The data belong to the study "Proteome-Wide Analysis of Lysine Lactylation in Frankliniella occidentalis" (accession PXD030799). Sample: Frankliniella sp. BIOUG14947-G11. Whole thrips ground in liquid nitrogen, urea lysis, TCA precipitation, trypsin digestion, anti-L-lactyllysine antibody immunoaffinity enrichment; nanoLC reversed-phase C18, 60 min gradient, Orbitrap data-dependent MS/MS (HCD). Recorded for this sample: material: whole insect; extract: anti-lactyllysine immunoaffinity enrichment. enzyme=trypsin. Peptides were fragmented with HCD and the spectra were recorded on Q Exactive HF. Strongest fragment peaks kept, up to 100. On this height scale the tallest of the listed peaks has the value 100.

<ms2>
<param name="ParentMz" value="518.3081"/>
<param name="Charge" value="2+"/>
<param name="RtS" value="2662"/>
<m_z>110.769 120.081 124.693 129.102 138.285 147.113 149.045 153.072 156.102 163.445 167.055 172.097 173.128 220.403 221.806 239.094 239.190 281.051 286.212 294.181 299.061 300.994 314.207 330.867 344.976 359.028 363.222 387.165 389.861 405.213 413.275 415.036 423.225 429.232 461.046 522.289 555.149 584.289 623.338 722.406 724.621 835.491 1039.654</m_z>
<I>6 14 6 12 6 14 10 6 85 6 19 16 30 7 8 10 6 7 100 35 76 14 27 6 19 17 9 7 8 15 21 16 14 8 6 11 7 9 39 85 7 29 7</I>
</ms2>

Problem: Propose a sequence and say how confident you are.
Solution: K(+72.02)LVTVEFK
Certainty: 0.90

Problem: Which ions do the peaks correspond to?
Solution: 120.08 -> imm F; 129.10 -> y1-H2O; 147.11 -> y1; 173.13 -> a1; 286.21 -> a2; 294.18 -> y2; 314.21 -> b2; 405.21 -> y3-H2O; 413.28 -> b3; 423.23 -> y3; 429.23 -> int VTVE; 522.29 -> y4; 623.34 -> y5; 722.41 -> y6; 835.49 -> y7

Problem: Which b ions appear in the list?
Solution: b2 and b3.